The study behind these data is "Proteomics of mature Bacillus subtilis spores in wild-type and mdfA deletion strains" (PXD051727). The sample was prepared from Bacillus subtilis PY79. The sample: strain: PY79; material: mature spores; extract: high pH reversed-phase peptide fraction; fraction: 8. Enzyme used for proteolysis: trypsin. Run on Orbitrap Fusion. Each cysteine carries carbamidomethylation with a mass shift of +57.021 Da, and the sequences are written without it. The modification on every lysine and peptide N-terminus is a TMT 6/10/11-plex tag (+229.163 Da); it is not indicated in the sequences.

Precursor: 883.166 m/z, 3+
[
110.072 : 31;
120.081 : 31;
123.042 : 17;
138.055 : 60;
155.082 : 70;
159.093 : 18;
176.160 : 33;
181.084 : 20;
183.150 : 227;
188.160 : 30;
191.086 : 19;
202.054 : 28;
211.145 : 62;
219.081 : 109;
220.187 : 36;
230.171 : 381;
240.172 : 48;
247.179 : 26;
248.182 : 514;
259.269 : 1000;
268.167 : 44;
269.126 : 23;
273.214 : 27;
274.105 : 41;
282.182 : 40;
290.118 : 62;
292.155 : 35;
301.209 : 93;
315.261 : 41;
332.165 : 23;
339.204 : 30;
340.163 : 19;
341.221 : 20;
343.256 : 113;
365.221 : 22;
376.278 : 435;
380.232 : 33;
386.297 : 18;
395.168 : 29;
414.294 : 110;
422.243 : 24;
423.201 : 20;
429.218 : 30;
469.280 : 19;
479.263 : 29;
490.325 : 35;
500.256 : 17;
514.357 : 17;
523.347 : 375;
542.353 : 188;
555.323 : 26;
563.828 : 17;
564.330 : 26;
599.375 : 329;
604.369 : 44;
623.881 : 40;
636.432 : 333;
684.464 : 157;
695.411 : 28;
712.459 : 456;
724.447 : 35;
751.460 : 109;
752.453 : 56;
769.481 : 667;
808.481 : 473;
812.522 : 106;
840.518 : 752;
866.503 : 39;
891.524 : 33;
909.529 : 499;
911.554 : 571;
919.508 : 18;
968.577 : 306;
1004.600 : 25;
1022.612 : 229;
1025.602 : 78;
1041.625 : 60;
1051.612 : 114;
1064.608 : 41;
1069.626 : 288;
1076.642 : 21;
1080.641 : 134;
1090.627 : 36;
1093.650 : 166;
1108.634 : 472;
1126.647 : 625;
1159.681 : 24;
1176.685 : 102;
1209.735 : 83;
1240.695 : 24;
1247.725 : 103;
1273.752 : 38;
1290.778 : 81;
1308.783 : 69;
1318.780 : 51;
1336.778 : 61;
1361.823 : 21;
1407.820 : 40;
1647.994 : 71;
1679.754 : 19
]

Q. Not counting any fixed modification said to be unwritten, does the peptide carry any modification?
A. Yes, modified as follows: oxidation on M15.

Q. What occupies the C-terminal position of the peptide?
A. K (lysine).

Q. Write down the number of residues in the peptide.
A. 23 residues in total.

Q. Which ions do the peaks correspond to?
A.
m/z 120.08: imm F
m/z 155.08: int GP
m/z 183.15: int PI-CO
m/z 191.09: int AM(ox)-CO
m/z 211.15: int PI
m/z 219.08: int AM(ox)
m/z 230.17: cleaved tag
m/z 268.17: int GPI
m/z 273.21: a1
m/z 274.11: int TGD
m/z 282.18: int PIA
m/z 290.12: int AM(ox)A
m/z 301.21: b1
m/z 332.17: int IAM(ox)
m/z 339.20: int GPIA
m/z 376.28: y1
m/z 386.30: a2
m/z 414.29: b2
m/z 429.22: int PIAM(ox)
m/z 500.26: int PIAM(ox)A
m/z 514.36: a3
m/z 523.35: y2
m/z 542.35: b3
m/z 599.38: b4
m/z 636.43: y3
m/z 684.46: a5
m/z 712.46: b5
m/z 751.46: y4
m/z 752.45: b6-NH3
m/z 769.48: b6
m/z 808.48: y5
m/z 812.52: a7
m/z 840.52: b7
m/z 891.52: y6-H2O
m/z 909.53: y6
m/z 911.55: b8
m/z 968.58: b9
m/z 1004.60: y7-H2O
m/z 1022.61: y7
m/z 1041.63: a10
m/z 1051.61: b10-H2O
m/z 1069.63: b10
m/z 1093.65: y8
m/z 1108.63: b11-H2O
m/z 1126.65: b11
m/z 1176.69: y9-CH4SO
m/z 1240.70: y9
m/z 1247.73: y10-CH4SO
m/z 1308.78: a13
m/z 1318.78: b13-H2O
m/z 1336.78: b13
m/z 1407.82: b14

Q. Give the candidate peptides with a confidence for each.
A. ALQGIGAAGTGPIAM(ox)ALTGDLFK
How sure: 99%
Lower-ranked matches: none in contention

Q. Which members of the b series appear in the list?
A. b1, b2, b3, b4, b5, b6, b7, b8, b9, b10, b11, b13 and b14.

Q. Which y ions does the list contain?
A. y1, y2, y3, y4, y5, y6, y7, y8 and y9.

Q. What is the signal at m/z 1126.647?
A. The peak at m/z 1126.647 is assigned to b11, which represents the first 11 residues (ALQGIGAAGTG), charge 1+.

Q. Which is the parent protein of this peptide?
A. Uncharacterized MFS-type transporter YitG (yitG, Q796Q1), residues 111 to 133.